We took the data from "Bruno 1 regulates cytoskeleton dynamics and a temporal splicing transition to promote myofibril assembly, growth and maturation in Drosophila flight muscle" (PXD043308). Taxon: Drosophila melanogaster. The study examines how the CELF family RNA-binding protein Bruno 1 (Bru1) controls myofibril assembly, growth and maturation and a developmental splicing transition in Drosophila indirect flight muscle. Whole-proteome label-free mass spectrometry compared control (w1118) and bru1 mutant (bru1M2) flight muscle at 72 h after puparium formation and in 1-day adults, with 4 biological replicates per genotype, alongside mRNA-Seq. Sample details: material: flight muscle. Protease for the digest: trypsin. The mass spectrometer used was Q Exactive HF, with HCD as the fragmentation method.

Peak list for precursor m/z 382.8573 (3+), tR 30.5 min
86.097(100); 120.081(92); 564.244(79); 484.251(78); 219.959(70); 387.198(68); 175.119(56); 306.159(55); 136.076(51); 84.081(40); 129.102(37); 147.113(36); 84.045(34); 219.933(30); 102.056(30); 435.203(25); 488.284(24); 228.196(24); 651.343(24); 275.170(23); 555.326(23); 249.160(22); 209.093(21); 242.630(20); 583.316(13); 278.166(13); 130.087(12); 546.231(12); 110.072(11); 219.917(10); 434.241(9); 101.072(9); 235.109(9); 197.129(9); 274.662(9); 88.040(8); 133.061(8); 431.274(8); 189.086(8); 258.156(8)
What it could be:
1. TREPVEEMR (99%)
Modified residues: none
Error: +0.1 ppm
Matched intensity: 41%
Bonds covered: 7 of 8
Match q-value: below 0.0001
Organism: Drosophila melanogaster
Observed mass: 1145.550 Da
Residues the ladder does not order: T1-R2
What each peak is: 564.244 y4, 484.251 b4, 387.198 b3, 175.119 y1, 306.159 y2, 84.045 immonium E-H2O, 102.056 immonium E, 435.203 y3, 555.326 a5, 242.630 b4(2+), 583.316 b5, 546.231 y4-H2O, 258.156 b2